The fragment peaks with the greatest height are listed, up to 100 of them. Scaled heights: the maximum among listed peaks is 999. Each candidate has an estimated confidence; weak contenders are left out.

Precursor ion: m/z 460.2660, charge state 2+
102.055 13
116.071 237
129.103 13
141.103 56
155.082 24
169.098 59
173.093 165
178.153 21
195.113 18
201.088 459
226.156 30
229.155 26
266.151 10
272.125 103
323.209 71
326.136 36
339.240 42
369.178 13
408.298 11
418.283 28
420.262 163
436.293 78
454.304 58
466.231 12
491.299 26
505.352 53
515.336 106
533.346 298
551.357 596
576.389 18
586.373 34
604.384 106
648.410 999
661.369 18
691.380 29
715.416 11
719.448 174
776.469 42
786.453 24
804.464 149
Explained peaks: 116.071 y1 +P; 229.155 y2 +I; 454.304 y4 +PK; 551.357 y5 +P; 648.410 y6 +P; 719.448 y7 +A; 201.088 b2 +AE; 272.125 b3 +A; 369.178 b4 +P; 466.231 b5 +P; 691.380 b7 +PK; 804.464 b8 +I; 339.240 y3-H2O; 436.293 y4-H2O; 786.453 b8-H2O; 173.093 a2; 776.469 a8; 141.103 int AP-CO; 169.098 int AP; 195.113 int PP; 226.156 int PK; 266.151 int APP; 323.209 int PPK; 420.262 int PPPK; 533.346 int PPPKI; 102.055 E immonium
Candidate peptides:
  AEAPPPKIP [almost certain]
Mods: none; Formula: C43H70N10O12; Theoretical neutral mass: 918.5175 Da; Matched intensity: 89%; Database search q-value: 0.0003; Protein's organism: Homo sapiens

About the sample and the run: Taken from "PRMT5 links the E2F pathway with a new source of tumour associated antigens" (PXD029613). Sampled organism(s): Homo sapiens. The sample: strain: HCT116; material: colon cancer cells. The peptides were analyzed without enzymatic digestion. Measurements were performed with Orbitrap Fusion Lumos as the instrument.